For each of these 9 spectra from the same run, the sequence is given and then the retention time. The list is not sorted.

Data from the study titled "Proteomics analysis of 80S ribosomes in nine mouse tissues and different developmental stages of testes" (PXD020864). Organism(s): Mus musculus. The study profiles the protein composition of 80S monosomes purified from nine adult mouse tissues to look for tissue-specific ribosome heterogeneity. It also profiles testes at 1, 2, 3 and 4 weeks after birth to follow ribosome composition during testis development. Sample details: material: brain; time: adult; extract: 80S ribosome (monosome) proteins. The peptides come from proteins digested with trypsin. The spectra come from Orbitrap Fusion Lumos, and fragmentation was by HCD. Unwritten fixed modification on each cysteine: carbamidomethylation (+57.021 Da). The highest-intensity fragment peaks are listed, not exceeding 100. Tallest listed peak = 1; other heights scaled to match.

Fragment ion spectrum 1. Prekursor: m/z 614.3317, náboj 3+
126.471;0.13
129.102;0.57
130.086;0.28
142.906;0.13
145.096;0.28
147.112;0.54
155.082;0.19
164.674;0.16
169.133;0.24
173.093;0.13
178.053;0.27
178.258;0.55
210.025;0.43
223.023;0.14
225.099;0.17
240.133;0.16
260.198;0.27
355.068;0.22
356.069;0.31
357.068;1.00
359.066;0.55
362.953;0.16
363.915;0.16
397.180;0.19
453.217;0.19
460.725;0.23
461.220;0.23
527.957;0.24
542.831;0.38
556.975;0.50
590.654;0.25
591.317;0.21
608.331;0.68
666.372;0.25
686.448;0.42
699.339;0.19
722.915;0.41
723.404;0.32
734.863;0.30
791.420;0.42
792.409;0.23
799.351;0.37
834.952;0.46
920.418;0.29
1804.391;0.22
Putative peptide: ATSHICEVEKEIALLK, 0.99
What each peak is: 129.102: y1-H2O, 130.086: y1-NH3, 145.096: a2, 147.112: y1, 155.082: b2-H2O, 173.093: b2, 260.198: y2, 397.180: b4, 556.975: y14³⁺, 590.654: y15³⁺, 608.331: prec-H2O³⁺, 666.372: y11²⁺, 686.448: y6, 699.339: b12²⁺, 722.915: y12²⁺, 734.863: b13²⁺, 799.351: b7, 834.952: y14²⁺
RT (min): 59.3

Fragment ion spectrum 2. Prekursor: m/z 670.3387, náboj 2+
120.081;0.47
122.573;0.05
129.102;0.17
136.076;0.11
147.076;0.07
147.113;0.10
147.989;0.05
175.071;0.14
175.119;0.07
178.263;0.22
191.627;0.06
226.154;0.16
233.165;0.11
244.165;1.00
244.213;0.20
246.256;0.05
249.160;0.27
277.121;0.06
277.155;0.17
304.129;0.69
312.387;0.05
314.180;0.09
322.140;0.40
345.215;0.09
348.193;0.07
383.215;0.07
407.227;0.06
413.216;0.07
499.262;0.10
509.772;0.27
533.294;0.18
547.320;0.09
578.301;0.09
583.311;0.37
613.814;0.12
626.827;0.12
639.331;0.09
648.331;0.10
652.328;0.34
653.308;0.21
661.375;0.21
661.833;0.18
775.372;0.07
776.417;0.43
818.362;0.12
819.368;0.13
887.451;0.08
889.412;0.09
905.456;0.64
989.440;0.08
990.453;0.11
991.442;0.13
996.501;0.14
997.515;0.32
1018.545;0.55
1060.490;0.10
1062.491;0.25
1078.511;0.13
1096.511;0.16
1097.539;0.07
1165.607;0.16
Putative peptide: SSFLEDKSTTPK, 0.99
What each peak is: 120.081: imm F, 129.102: y1-H2O, 147.076: a2, 147.113: y1, 175.071: b2, 226.154: y2-H2O, 244.165: y2, 304.129: b3-H2O, 322.140: b3, 345.215: y3, 348.193: SFL internal, 509.772: y9²⁺, 533.294: y5, 583.311: y10²⁺, 626.827: y11²⁺, 661.833: prec-NH3²⁺, 776.417: y7, 887.451: y8-H2O, 905.456: y8, 1018.545: y9, 1078.511: b10-H2O, 1096.511: b10, 1165.607: y10
RT (min): 20.5

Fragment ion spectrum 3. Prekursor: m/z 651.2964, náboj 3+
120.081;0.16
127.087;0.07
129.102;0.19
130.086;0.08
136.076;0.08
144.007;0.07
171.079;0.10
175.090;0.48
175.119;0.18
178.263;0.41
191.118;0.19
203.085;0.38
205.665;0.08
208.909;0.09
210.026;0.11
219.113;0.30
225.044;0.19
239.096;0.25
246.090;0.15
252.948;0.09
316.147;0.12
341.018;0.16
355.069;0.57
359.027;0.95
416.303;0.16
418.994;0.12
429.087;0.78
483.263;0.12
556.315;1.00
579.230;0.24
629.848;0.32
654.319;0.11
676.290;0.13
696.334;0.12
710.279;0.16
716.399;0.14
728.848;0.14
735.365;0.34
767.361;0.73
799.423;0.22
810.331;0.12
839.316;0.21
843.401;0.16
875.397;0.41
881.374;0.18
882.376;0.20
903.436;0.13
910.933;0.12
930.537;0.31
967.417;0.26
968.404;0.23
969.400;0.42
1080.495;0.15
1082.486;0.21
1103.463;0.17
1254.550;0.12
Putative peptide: MATDPENIIKEMPM(ox)CR, 0.95
What each peak is: 175.090: a2, 175.119: y1, 203.085: b2, 579.230: y4, 654.319: y10²⁺, 710.279: y5, 735.365: y12-CH4SO²⁺, 767.361: y12²⁺, 839.316: y6, 843.401: y14-CH4SO²⁺, 875.397: y14²⁺, 910.933: y15²⁺, 967.417: y7, 1080.495: y8
RT (min): 59.2

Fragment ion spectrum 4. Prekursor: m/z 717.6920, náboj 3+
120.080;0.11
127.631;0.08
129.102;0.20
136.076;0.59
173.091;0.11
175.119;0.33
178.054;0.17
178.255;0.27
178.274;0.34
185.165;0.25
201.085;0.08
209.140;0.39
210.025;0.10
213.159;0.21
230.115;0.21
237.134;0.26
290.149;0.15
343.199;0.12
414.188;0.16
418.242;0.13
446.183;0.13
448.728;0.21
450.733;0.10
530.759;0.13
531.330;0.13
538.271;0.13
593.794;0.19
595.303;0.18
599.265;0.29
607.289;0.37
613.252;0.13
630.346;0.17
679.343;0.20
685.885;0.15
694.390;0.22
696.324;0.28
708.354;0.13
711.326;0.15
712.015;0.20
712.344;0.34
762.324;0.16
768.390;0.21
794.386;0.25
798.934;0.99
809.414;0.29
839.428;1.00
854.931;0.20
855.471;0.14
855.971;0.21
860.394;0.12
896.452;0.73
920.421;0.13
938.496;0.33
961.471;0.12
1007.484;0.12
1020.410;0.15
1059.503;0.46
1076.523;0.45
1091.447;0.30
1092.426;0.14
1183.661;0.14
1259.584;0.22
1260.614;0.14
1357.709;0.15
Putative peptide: KGQEGFFPANHVASETLYR, 0.99
What each peak is: 120.080: imm F, 136.076: imm Y, 175.119: y1, 538.271: y9²⁺, 595.303: y10²⁺, 607.289: b11²⁺, 679.343: y12²⁺, 712.015: prec-NH3³⁺, 712.344: prec-NH3³⁺ 13C, 768.390: y6, 794.386: b7, 839.428: y7, 854.931: y15²⁺, 938.496: y8, 1059.503: b10-NH3, 1076.523: b10, 1260.614: y11, 1357.709: y12
Probable co-eluting peptide: HVQSM(ox)YEEAYSDYLKDR/3 at m/z 717.32, with 237.134: b2, 290.149: y2, 418.242: y3, 599.265: b5, 694.390: y5, 762.324: b6, 809.414: y6, 896.452: y7, 1020.410: b8, 1091.447: b9
RT (min): 49.1

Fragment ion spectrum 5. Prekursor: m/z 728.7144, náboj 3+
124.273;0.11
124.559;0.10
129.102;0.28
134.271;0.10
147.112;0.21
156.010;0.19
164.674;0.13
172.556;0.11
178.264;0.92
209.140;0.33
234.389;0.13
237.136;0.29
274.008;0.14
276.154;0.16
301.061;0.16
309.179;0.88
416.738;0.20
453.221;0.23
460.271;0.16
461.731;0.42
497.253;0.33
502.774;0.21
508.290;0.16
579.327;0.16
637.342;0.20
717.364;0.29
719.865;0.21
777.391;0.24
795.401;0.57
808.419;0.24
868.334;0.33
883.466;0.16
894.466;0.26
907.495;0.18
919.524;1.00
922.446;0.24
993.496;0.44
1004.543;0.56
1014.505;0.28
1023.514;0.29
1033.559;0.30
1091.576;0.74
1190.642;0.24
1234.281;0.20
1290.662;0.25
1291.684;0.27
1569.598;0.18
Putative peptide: HVSIAASEVEQNPASFLKEK, 0.99
What each peak is: 129.102: y1-H2O, 147.112: y1, 209.140: a2, 237.136: b2, 276.154: y2, 460.271: y8²⁺, 508.290: b5, 579.327: b6, 717.364: b14²⁺, 777.391: b8-H2O, 795.401: b8, 894.466: b9, 919.524: y8, 1023.514: b10, 1033.559: y9, 1290.662: y11
Probable co-eluting peptide: LGHVVMGNNAVSPYQQVIEK/3 at m/z 728.38, with 808.419: b8, 907.495: y7, 993.496: b10, 1004.543: y8, 1091.576: y9, 1190.642: y10
RT (min): 51.8

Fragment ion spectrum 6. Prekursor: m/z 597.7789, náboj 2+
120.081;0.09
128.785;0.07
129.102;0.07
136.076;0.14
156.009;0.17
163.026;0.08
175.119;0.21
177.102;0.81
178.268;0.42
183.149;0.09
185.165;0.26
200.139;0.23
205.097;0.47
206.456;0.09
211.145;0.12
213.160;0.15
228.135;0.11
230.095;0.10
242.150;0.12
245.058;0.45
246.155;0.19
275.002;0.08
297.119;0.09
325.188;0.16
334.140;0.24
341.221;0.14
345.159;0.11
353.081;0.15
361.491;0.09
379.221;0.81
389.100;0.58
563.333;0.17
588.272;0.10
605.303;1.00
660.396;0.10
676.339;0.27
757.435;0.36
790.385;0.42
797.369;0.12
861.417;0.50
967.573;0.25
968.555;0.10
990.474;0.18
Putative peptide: GFEANAPAFDR, 0.99
What each peak is: 120.081: imm F, 175.119: y1, 177.102: a2, 205.097: b2, 334.140: b3, 588.272: y5-NH3, 605.303: y5, 676.339: y6, 790.385: y7, 861.417: y8, 990.474: y9
Probable co-eluting peptide: NLPLPPPPPPR/2 at m/z 597.85, with 228.135: b2, 325.188: b3, 563.333: y5, 757.435: y7, 967.573: y9
RT (min): 45.0

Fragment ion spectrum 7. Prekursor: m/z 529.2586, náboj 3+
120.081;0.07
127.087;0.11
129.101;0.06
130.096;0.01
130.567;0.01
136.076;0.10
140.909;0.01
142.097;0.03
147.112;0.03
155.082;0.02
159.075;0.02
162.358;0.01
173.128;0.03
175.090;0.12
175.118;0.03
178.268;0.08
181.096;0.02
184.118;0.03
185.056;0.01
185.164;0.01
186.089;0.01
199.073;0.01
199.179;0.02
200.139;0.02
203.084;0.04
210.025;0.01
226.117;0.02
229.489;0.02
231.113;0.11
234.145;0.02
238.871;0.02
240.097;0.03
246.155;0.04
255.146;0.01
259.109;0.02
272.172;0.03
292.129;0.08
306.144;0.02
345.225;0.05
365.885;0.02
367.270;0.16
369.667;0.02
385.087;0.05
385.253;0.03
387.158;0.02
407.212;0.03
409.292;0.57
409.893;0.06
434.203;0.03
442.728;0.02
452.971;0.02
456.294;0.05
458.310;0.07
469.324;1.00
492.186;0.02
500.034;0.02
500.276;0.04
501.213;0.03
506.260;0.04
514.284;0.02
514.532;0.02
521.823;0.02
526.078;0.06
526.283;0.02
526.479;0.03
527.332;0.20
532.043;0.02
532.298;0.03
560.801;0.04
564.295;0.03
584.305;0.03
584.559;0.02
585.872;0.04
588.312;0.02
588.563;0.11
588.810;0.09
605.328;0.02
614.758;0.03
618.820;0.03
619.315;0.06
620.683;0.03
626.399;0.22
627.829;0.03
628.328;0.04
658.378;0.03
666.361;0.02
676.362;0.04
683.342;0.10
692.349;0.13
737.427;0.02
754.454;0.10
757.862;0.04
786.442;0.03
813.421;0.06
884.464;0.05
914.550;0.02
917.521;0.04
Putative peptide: AMEQELAHAVNASSK, 0.99
What each peak is: 129.101: y1-H2O, 147.112: y1, 175.090: a2, 203.084: b2, 234.145: y2, 407.212: y8²⁺, 442.728: y9²⁺, 506.260: y5, 605.328: y6, 618.820: y12-H2O²⁺, 619.315: y12-NH3²⁺, 627.829: y12²⁺, 628.328: y12²⁺ 13C, 676.362: y7, 683.342: y13-H2O²⁺, 692.349: y13²⁺, 757.862: y14²⁺, 813.421: y8, 884.464: y9
RT (min): 40.0

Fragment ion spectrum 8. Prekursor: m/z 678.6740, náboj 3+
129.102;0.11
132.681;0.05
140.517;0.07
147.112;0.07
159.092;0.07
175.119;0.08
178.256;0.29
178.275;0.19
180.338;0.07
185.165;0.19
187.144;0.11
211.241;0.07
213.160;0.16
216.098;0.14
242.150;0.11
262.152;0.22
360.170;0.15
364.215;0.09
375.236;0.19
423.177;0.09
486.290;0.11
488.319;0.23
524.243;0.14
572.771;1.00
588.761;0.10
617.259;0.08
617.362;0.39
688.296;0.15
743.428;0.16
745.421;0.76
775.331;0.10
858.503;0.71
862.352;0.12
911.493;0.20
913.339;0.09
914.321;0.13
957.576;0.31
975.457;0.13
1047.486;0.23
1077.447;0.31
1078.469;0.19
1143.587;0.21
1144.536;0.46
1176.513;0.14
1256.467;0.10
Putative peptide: KACPCASSSQVLQELLSR, 0.99
What each peak is: 175.119: y1, 185.165: VL-CO internal, 213.160: VL internal, 216.098: SQ internal, 242.150: LQ internal, 262.152: y2, 360.170: b3, 375.236: y3, 488.319: y4, 588.761: b11²⁺, 617.259: b5, 617.362: y5, 688.296: b6, 745.421: y6, 775.331: b7, 858.503: y7, 862.352: b8, 957.576: y8, 1077.447: b10, 1176.513: b11
RT (min): 63.9

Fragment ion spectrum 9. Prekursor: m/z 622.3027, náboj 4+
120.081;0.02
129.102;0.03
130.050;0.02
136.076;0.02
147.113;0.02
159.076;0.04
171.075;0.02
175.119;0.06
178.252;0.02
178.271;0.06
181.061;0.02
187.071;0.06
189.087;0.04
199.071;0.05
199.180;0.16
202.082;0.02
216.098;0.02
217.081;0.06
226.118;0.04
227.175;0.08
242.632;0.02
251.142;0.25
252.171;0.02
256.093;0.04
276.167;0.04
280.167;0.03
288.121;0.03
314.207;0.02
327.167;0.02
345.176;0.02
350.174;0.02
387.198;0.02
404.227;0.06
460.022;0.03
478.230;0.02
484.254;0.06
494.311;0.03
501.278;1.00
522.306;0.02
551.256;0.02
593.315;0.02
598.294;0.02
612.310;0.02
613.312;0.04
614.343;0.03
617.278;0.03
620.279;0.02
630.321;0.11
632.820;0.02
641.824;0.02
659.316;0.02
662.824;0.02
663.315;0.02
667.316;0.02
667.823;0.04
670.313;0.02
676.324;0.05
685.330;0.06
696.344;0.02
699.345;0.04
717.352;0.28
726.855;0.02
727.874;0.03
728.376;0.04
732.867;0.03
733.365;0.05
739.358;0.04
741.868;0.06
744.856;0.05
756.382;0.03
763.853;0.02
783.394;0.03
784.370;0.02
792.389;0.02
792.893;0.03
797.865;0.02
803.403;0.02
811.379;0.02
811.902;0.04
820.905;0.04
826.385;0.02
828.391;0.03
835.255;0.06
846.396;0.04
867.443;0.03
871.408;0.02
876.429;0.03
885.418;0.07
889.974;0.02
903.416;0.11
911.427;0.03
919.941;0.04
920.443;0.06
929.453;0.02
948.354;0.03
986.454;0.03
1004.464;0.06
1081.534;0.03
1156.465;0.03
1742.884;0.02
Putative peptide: IISAHGCKVDNSSLTGESEPQTR, 0.99
What each peak is: 159.076: SA internal, 175.119: y1, 187.071: GE internal, 189.087: ES-CO internal, 199.071: ES-H2O internal, 199.180: a2, 202.082: NS internal, 217.081: ES internal, 226.118: PQ internal, 227.175: b2, 242.632: y4-NH3²⁺, 251.142: y4²⁺, 276.167: y2, 288.121: TGE internal, 314.207: b3, 327.167: PQT internal, 350.174: y6-H2O²⁺, 387.198: y3-NH3, 404.227: y3, 484.254: y4-NH3, 494.311: a5, 501.278: y4, 522.306: b5, 598.294: b11²⁺, 612.310: y5-H2O, 630.321: y5, 676.324: b13-H2O²⁺, 685.330: b13²⁺, 699.345: y6-H2O, 717.352: y6, 732.867: b14-H2O²⁺, 733.365: b14-NH3²⁺, 739.358: b7, 741.868: b14²⁺, 783.394: b15-H2O²⁺, 792.389: b15²⁺, 792.893: b15²⁺ 13C, 811.902: b16-H2O²⁺, 820.905: b16²⁺, 828.391: y7-H2O, 846.396: y7, 867.443: b8, 876.429: b17-H2O²⁺, 903.416: y8, 919.941: b18-H2O²⁺, 920.443: b18-H2O²⁺ 13C, 986.454: y9-H2O, 1004.464: y9
RT (min): 26.8